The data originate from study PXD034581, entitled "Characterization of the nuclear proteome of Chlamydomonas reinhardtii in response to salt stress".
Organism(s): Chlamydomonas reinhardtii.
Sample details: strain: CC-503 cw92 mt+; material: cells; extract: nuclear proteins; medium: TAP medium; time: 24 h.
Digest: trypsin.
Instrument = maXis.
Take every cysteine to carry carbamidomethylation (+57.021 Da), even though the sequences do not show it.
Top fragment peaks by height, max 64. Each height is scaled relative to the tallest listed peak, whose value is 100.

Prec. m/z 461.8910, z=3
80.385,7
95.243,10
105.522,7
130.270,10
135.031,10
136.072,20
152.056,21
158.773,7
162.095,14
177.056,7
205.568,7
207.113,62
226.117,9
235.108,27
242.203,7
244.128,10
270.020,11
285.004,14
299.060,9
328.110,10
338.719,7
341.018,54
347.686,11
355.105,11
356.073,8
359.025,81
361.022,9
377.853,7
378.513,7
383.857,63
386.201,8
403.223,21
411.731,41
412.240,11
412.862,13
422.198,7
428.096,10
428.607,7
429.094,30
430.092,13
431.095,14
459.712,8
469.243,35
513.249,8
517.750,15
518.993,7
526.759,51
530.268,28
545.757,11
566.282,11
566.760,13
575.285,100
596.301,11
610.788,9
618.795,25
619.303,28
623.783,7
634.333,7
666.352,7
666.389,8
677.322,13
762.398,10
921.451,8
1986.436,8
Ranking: {"FSPDDKFSRER": "99%"}
Molecular formula: C60H90N18O20
Precursor error: -4.8 ppm
Share of listed intensity explained: 43%
Bond coverage: 6 of 10
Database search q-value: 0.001
Protein: Nucleolar protein 10 (CHLRE_05g237700v5, A8J8A6)
Taxon: Chlamydomonas reinhardtii
Measured neutral mass: 1382.651 Da
Peak annotations:
  207.113 a2
  235.108 b2
  347.686 y5^2
  383.857 y9^3
  403.223 y6-NH3^2
  411.731 y6^2
  469.243 y7^2
  517.750 y8-H2O^2
  526.759 y8^2
  530.268 y4-NH3
  566.282 y9-H2O^2
  575.285 y9^2
  618.795 y10^2